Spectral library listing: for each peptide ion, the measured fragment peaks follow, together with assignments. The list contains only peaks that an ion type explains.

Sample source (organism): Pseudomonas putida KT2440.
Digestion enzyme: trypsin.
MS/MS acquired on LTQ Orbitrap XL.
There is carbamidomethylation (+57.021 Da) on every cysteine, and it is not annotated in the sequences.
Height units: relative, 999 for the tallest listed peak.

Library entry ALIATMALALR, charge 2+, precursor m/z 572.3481
```
86.097 [999] "Imm-L/I"
846.485 [345] "y8+"
185.128 [339] "b2+"
157.133 [299] "a2+"
775.447 [234] "y7+"
543.359 [129] "y5+"
959.565 [127] "y9+"
175.118 [124] "y1+"
298.212 [115] "b3+"
674.397 [98] "y6+"
472.322 [26] "y4+"
359.241 [13] "y3+"
```
Match probability: 99%

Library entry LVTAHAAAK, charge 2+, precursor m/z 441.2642
```
185.165 [999] "a2+"
86.097 [815] "Imm-L/I"
669.367 [640] "y7+"
72.082 [323] "Imm-V"
213.160 [300] "b2+"
129.102 [224] "y1-H2O+"
335.189 [190] "y7++"
147.113 [144] "y1+"
497.284 [101] "y5+"
84.081 [100] "Imm-K-NH3"
110.071 [79] "Imm-H"
384.722 [74] "y8++"
130.087 [56] "y1-NH3+"
568.321 [45] "y6+"
360.221 [40] "y4+"
381.187 [38] "internal TAHA"
209.102 [18] "internal AH"
768.432 [17] "y8+"
```
Match probability: 99%

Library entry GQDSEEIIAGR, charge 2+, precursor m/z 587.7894
```
989.489 [999] "y9+"
186.087 [696] "b2+"
169.060 [474] "b2-NH3+"
658.386 [459] "y6+"
416.261 [450] "y4+"
874.465 [387] "y8+"
303.178 [356] "y3+"
529.346 [266] "y5+"
284.086 [206] "b3-NH3+"
129.066 [172] "internal AG"
787.429 [144] "y7+"
232.140 [136] "y2+"
102.056 [125] "Imm-E"
301.113 [81] "b3+"
```
Match probability: 99%